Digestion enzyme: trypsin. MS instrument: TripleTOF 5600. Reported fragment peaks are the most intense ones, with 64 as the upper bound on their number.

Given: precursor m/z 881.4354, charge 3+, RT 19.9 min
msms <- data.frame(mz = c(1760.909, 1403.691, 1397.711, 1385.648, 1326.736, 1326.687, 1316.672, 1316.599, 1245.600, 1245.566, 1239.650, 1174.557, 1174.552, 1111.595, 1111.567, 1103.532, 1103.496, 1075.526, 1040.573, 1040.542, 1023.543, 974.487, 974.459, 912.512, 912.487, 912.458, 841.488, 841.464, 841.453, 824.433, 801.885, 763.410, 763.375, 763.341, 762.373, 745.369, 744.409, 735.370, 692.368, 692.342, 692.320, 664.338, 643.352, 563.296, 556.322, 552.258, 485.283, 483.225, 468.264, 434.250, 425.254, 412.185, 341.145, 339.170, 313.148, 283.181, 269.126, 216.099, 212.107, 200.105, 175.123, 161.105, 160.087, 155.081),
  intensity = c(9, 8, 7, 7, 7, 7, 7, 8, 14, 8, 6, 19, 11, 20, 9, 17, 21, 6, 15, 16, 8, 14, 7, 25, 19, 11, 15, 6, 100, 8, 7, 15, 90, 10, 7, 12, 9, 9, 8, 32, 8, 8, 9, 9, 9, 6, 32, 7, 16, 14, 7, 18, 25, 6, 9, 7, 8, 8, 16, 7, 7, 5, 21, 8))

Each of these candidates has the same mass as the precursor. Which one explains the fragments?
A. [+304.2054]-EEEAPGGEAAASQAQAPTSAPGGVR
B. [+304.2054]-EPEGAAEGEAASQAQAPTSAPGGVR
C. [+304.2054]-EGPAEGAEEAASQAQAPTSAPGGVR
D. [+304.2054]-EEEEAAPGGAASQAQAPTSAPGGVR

Which one? A, [+304.2054]-EEEAPGGEAAASQAQAPTSAPGGVR. Totals of matched b and y ions: 19 for A, 14 for B, 14 for C and 17 for D.

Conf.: very strong, 99%
Ion assignments: y(5) at 485.28; y(6) at 556.32; y(7) at 643.35; y(8) at 744.41; y(9) at 841.45; y(10) at 912.49; y(11) at 1040.54; y(12) at 1111.60; y(13) at 1239.65; y(14) at 1326.69; y(15) at 1397.71; b(1) at 434.25; b(2) at 563.30; b(3) at 692.34; b(4) at 763.38; b(7) at 974.49; b(8) at 1103.53; b(9) at 1174.55; b(10) at 1245.60; y(5)-NH3 at 468.26; y(9)-NH3 at 824.43; b(4)-H2O at 745.37; b(12)-H2O at 1385.65; a(3) at 664.34; a(8) at 1075.53; int. PG at 155.08; int. SQ at 216.10; int. PGGE at 341.15; int. PGGEA at 412.19